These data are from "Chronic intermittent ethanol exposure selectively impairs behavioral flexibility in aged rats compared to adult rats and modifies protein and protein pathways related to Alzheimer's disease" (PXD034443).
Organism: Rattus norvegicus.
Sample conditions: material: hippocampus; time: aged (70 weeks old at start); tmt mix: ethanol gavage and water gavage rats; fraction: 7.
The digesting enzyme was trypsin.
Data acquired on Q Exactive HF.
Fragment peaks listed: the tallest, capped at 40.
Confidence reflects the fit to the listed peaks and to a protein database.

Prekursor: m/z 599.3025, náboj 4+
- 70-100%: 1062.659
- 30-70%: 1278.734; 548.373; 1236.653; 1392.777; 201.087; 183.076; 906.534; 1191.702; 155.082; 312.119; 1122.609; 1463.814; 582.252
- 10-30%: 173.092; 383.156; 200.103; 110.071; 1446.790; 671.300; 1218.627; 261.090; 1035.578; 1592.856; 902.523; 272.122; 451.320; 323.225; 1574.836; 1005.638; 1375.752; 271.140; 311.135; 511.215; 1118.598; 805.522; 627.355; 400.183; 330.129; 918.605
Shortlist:
#1 EAEAQAAMEANSEGSLTRPK[TMTpro], probability 99%
Theoretical neutral mass: 2393.1817 Da; Precursor mass error: -0.4 ppm; Intensity explained: 73%; Source protein: Complexin-1 (Cplx1, P63041); Location: 79-98; Precursor neutral mass: 2393.181 Da; Residues whose order the peaks leave open: E1-A2, A4-A7, T17-R18
Fragment matches:
173.092 a2+
183.076 b2-H2O+
200.103 internal-AQ
201.087 b2+
261.090 internal-ME
271.140 internal-AQA
272.122 internal-AEA
312.119 b3-H2O+
330.129 b3+
383.156 b4-H2O+
400.183 internal-AEAQ
451.320 y1+
511.215 b5-H2O+
548.373 y2+
582.252 b6-H2O+
671.300 b7+
805.522 y4+
918.605 y5+
1005.638 y6+
1062.659 y7+
1191.702 y8+
1278.734 y9+
1375.752 y10-NH3+
1392.777 y10+
1446.790 y11-NH3+
1463.814 y11+
1574.836 y12-H2O+
1592.856 y12+